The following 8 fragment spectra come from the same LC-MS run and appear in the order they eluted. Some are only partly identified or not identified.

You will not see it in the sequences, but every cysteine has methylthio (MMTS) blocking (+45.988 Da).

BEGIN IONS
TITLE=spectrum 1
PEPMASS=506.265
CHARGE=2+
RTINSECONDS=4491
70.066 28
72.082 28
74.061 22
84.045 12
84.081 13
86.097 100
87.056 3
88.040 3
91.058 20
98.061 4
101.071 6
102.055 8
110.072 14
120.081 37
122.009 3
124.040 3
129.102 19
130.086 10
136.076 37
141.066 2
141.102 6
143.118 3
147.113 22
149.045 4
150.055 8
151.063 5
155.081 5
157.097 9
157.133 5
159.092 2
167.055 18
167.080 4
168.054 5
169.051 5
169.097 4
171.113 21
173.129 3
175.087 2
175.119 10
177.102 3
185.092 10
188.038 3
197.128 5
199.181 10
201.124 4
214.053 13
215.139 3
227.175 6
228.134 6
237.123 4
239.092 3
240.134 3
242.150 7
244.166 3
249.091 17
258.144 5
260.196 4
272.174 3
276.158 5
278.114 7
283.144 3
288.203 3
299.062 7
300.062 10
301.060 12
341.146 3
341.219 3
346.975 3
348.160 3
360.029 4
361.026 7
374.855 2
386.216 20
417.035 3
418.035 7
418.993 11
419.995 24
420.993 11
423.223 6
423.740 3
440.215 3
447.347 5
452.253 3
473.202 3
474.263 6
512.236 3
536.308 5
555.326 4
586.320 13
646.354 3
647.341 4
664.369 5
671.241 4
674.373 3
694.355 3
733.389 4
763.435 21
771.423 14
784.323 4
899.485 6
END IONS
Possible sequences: {"TM[Oxidation]VQLFEK": "99%"}
Annotated peaks: 72.082 = Imm-V | 74.061 = a1 | 84.045 = Imm-E-H2O | 84.081 = Imm-K-NH3 | 86.097 = Imm-L/I | 101.071 = Imm-Q | 102.055 = Imm-E | 120.081 = Imm-F | 129.102 = y1-H2O | 130.086 = y1-NH3 | 147.113 = y1 | 185.092 = b2-CH4SO | 249.091 = b2 | 258.144 = y2-H2O | 276.158 = y2 | 341.219 = int. VQL | 348.160 = b3 | 423.223 = y3 | 474.263 = precursor-CH4SO 2+ | 536.308 = y4 | 646.354 = y5-H2O | 647.341 = y5-NH3 | 664.369 = y5 | 763.435 = y6
Another precursor seems to contribute: IGAPGVEEIK (2+, m/z 506.79): 171.113 = b2 | 242.150 = b3 | 260.196 = y2 | 674.373 = y6 | 771.423 = y7 | 899.485 = y9

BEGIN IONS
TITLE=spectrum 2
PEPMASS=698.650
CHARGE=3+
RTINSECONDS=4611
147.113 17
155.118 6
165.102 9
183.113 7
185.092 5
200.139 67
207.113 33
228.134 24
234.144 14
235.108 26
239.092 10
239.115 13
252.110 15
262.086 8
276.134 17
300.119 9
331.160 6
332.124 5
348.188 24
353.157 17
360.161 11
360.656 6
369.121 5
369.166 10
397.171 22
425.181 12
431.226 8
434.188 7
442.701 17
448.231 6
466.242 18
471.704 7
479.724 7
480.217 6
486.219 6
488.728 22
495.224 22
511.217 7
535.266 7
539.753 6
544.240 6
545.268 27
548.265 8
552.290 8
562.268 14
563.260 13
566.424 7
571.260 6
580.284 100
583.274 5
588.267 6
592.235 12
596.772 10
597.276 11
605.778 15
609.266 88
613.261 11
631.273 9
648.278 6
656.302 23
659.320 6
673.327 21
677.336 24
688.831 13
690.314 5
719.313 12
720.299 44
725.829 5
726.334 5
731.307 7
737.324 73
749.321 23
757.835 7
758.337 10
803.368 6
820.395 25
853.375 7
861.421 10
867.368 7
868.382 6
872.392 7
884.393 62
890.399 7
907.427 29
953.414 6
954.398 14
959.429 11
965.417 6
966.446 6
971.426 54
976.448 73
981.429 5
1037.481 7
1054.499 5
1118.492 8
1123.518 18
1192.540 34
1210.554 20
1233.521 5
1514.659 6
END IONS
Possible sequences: {"NLTHNPPSDFSFQNM[Oxidation]NSK": "99%"}
Annotated peaks: 147.113 = y1 | 185.092 = int. PS | 200.139 = a2 | 207.113 = int. FS-CO | 228.134 = b2 | 234.144 = y2 | 235.108 = int. FS | 239.115 = int. TH | 252.110 = int. HN | 262.086 = int. NM[Oxidation] | 276.134 = int. FQ | 300.119 = int. PSD | 331.160 = y3-NH3 | 348.188 = y3 | 353.157 = int. THN | 360.161 = y6-H2O 2+ | 360.656 = y6-NH3 2+ | 369.166 = y6 2+ | 397.171 = int. PPSD | 431.226 = y4-CH4SO | 434.188 = y7-NH3 2+ | 442.701 = y7 2+ | 448.231 = b4-H2O | 466.242 = b4 | 479.724 = b9-H2O 2+ | 480.217 = b9-NH3 2+ | 486.219 = y8 2+ | 488.728 = b9 2+ | 495.224 = y4 | 544.240 = int. PPSDF | 545.268 = y5-CH4SO | 552.290 = a5 | 562.268 = b10 2+ | 563.260 = b5-NH3 | 580.284 = b5 | 592.235 = y5-NH3 | 596.772 = b11-H2O 2+ | 597.276 = b11-H2O 2+ isotope | 605.778 = b11 2+ | 609.266 = y5 | 631.273 = int. PPSDFS | 659.320 = b6-H2O | 673.327 = y6-CH4SO | 677.336 = b6 | 719.313 = y6-H2O | 720.299 = y6-NH3 | 725.829 = y13-CH4SO 2+ | 726.334 = y13-CH4SO 2+ isotope | 737.324 = y6 | 749.321 = y13-NH3 2+ | 757.835 = y13 2+ | 758.337 = y13 2+ isotope | 820.395 = y7-CH4SO | 861.421 = b8 | 867.368 = y7-NH3 | 884.393 = y7 | 907.427 = y8-CH4SO | 953.414 = y8-H2O | 954.398 = y8-NH3 | 959.429 = b9-NH3 | 965.417 = b17-H2O 2+ | 971.426 = y8 | 976.448 = b9 | 1054.499 = y9-CH4SO | 1118.492 = y9 | 1123.518 = b10 | 1192.540 = b11-H2O | 1210.554 = b11 | 1233.521 = y10 | 1514.659 = y13

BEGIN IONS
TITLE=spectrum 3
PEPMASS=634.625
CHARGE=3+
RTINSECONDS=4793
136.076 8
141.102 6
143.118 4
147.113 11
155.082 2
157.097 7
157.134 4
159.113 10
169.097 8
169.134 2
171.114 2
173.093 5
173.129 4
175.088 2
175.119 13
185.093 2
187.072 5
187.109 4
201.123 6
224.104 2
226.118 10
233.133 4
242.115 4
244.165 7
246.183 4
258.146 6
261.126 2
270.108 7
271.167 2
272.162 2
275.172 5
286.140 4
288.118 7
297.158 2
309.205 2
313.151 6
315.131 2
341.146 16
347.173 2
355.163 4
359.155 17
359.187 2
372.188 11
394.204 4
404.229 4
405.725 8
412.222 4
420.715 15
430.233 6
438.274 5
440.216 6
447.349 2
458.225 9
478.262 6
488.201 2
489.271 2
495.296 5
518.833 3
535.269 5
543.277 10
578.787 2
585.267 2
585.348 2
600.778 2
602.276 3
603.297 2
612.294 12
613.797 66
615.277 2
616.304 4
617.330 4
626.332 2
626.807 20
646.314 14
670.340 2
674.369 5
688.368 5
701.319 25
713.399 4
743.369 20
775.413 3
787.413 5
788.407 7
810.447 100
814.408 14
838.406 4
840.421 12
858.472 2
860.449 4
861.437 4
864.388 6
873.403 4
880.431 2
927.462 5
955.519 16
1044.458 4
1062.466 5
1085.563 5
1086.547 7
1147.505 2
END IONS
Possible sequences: {"GVNTVFHCASPPPSSNNK": "90%"}
Annotated peaks: 147.113 = y1 | 157.097 = b2 | 355.163 = b4-NH3 | 372.188 = b4 | 420.715 = y8 2+ | 646.314 = y6 | 743.369 = y7 | 840.421 = y8 | 864.388 = y16-H2O 2+ | 927.462 = y9
Another precursor seems to contribute: GSPAPAVLAEEAR (2+, m/z 634.34): 175.119 = y1 | 242.115 = b3 | 313.151 = b4 | 688.368 = y6 | 858.472 = y8 | 955.519 = y9

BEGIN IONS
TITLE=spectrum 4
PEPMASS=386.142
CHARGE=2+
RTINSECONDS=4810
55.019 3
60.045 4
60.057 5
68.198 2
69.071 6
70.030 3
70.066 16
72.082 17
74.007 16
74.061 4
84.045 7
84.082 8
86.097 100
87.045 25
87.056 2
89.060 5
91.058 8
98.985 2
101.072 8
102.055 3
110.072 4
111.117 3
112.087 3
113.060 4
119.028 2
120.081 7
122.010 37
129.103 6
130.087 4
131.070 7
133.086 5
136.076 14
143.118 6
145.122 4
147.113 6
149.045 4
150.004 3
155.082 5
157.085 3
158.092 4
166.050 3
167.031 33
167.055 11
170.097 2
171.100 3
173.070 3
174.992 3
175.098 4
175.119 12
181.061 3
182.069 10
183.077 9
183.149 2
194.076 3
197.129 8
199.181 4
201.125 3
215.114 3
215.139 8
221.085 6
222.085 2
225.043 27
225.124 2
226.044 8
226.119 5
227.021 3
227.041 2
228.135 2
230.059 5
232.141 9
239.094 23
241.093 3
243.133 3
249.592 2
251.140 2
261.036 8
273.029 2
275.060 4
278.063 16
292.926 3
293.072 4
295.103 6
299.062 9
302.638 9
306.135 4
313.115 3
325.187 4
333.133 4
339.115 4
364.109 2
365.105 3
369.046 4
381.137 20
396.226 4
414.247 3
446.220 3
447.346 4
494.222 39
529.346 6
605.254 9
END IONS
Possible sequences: {"CAGCGIR": "40%"}
Annotated peaks: 86.097 = Imm-L/I | 112.087 = Imm-R-NH3 | 122.010 = a1 | 158.092 = y1-NH3 | 175.119 = y1 | 278.063 = b3 | 494.222 = y4 | 605.254 = y6-NH3

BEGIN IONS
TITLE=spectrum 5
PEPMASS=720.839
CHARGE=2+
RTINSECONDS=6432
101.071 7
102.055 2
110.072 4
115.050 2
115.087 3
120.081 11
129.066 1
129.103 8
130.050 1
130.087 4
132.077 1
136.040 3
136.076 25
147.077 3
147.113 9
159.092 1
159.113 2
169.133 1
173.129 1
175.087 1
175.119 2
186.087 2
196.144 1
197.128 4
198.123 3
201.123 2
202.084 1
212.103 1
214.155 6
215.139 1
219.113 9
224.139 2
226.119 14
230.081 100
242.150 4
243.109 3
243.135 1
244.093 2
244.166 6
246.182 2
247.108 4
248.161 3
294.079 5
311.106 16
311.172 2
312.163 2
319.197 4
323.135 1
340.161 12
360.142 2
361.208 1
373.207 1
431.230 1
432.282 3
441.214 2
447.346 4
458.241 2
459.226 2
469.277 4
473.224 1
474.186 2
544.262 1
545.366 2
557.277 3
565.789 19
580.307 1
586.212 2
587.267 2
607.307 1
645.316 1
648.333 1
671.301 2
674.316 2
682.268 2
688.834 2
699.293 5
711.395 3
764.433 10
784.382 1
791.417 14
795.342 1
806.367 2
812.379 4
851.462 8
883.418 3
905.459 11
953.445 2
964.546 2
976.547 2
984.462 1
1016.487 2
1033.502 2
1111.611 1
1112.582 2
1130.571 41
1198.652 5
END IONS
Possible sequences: {"YM[Oxidation]PQNPCIIATK": "99%"}
Annotated peaks: 101.071 = Imm-Q | 129.103 = y1-H2O | 130.087 = y1-NH3 | 136.076 = Imm-Y | 147.113 = y1 | 247.108 = b2-CH4SO | 248.161 = y2 | 311.106 = b2 | 319.197 = y3 | 340.161 = int. PQN | 360.142 = int. PCI | 432.282 = y4 | 473.224 = int. PCII | 474.186 = int. NPCI | 544.262 = int. PCIIA | 545.366 = y5 | 557.277 = y10-NH3 2+ | 565.789 = y10 2+ | 586.212 = int. PQNPC | 699.293 = int. PQNPCI | 791.417 = y7 | 905.459 = y8 | 1016.487 = y9-NH3 | 1130.571 = y10

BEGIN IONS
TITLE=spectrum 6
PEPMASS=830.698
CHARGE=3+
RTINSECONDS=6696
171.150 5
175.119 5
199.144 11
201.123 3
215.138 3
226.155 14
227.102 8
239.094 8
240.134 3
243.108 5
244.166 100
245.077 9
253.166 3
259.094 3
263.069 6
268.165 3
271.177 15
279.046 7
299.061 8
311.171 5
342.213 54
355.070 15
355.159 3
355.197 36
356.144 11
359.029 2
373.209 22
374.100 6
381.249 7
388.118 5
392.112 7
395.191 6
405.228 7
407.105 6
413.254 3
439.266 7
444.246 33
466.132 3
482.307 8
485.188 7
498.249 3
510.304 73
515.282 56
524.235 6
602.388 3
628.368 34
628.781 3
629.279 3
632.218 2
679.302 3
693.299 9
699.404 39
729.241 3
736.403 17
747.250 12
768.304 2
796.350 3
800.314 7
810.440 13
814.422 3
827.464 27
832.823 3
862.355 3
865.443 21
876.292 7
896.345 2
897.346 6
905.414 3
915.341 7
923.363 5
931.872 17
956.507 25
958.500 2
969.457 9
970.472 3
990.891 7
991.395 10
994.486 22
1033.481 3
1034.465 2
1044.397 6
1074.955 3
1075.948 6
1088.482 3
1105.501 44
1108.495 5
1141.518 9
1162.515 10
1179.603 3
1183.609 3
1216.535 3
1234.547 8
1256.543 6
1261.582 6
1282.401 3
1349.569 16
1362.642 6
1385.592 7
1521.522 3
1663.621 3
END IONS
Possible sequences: {"KAAAPAPEEEM[Oxidation]DECEQALAAEPK": "99%"}
Annotated peaks: 226.155 = y2-H2O | 227.102 = int. PE | 240.134 = int. AAP | 244.166 = y2 | 245.077 = int. DE | 253.166 = b3-H2O | 259.094 = int. EE | 263.069 = int. M[Oxidation]D | 271.177 = b3 | 279.046 = int. EC | 311.171 = int. AAAP | 342.213 = b4 | 355.197 = y3-H2O | 356.144 = int. PEE | 373.209 = y3 | 374.100 = int. EM[Oxidation]D-H2O | 392.112 = int. EM[Oxidation]D | 395.191 = int. PAPE | 405.228 = y8-H2O 2+ | 407.105 = int. CEQ | 439.266 = b5 | 444.246 = y4 | 482.307 = a6 | 485.188 = int. PEEE | 510.304 = b6 | 515.282 = y5 | 524.235 = int. PAPEE | 628.368 = y6 | 628.781 = b12 2+ | 629.279 = b12 2+ isotope | 693.299 = b13 2+ | 699.404 = y7 | 736.403 = b8 | 747.250 = int. PEEEM[Oxidation]D | 810.440 = y8-NH3 | 827.464 = y8 | 865.443 = b9 | 896.345 = b16 2+ | 931.872 = b17 2+ | 956.507 = y9 | 990.891 = y17 2+ | 991.395 = y17 2+ isotope | 994.486 = b10 | 1088.482 = y10-NH3 | 1105.501 = y10 | 1141.518 = b11 | 1216.535 = y11-H2O | 1234.547 = y11 | 1256.543 = b12 | 1349.569 = y12 | 1385.592 = b13 | 1663.621 = b15

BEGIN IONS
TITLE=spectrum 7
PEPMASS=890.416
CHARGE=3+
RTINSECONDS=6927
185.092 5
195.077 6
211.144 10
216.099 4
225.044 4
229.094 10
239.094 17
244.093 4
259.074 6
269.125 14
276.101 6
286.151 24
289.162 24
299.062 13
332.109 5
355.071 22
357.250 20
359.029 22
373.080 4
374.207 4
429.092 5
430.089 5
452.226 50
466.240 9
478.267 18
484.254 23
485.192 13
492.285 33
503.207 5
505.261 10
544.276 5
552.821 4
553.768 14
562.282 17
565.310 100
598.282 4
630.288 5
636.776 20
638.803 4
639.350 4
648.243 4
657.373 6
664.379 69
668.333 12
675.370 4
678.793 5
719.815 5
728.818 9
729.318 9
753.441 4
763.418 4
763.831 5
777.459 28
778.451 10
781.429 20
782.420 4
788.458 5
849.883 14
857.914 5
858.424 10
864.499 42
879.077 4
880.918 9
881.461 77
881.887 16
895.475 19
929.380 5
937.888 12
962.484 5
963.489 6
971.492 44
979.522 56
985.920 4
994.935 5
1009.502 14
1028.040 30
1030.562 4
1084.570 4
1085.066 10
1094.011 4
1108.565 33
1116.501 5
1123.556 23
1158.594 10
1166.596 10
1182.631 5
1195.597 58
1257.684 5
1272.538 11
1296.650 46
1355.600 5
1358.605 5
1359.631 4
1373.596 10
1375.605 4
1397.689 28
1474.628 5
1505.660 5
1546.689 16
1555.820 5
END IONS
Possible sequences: {"ERPTPSLNNNCTTSEDSLVLYNR": "99%"}
Annotated peaks: 185.092 = int. PS | 229.094 = int. NN | 269.125 = b2-NH3 | 286.151 = b2 | 289.162 = y2 | 332.109 = int. SED | 452.226 = y3 | 466.240 = b4-H2O | 484.254 = b4 | 505.261 = b9 2+ | 553.768 = b10-NH3 2+ | 562.282 = b10 2+ | 565.310 = y4 | 636.776 = b11 2+ | 664.379 = y5 | 668.333 = b6 | 678.793 = b12-NH3 2+ | 728.818 = b13-H2O 2+ | 729.318 = b13-NH3 2+ | 763.418 = b7-H2O | 777.459 = y6 | 781.429 = b7 | 864.499 = y7 | 895.475 = b8 | 937.888 = b17-H2O 2+ | 962.484 = y8-NH3 | 963.489 = y8-NH3 isotope | 979.522 = y8 | 994.935 = b18-NH3 2+ | 1009.502 = b9 | 1108.565 = y9 | 1123.556 = b10 | 1195.597 = y10 | 1272.538 = b11 | 1296.650 = y11 | 1355.600 = b12-H2O | 1373.596 = b12 | 1397.689 = y12 | 1474.628 = b13 | 1546.689 = y13

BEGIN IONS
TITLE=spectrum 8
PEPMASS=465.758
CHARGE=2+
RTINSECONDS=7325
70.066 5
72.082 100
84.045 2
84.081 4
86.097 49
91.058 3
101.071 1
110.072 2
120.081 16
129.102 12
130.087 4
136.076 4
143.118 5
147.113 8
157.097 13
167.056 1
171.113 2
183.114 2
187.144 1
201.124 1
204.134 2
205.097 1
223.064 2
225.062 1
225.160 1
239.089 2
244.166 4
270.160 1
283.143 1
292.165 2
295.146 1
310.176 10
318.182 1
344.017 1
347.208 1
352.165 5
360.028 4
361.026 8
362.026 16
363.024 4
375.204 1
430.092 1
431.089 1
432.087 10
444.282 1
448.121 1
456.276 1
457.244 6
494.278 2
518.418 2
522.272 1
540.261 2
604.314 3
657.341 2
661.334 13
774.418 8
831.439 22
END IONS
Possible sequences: {"VGLGFFYK": "99%"}
Annotated peaks: 72.082 = Imm-V | 84.081 = Imm-K-NH3 | 86.097 = Imm-L/I | 120.081 = Imm-F | 129.102 = a2 | 130.087 = y1-NH3 | 136.076 = Imm-Y | 143.118 = int. GL-CO | 147.113 = y1 | 157.097 = b2 | 171.113 = int. GL | 205.097 = int. GF | 292.165 = y2-H2O | 295.146 = int. FF | 310.176 = y2 | 318.182 = int. LGF | 352.165 = int. GFF | 375.204 = int. GLGF | 457.244 = y3 | 604.314 = y4 | 661.334 = y5 | 774.418 = y6 | 831.439 = y7

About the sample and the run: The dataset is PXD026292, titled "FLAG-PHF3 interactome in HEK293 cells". Sample: Homo sapiens. Experimental condition: strain: HEK293T; material: cells (anti-FLAG immunoprecipitate); treatment: empty vector control; time: 48 h after transfection; extract: glycine eluate, trypsin digest. Protein digestion was performed with trypsin. Instrument used: Q Exactive. Fragmentation used: HCD.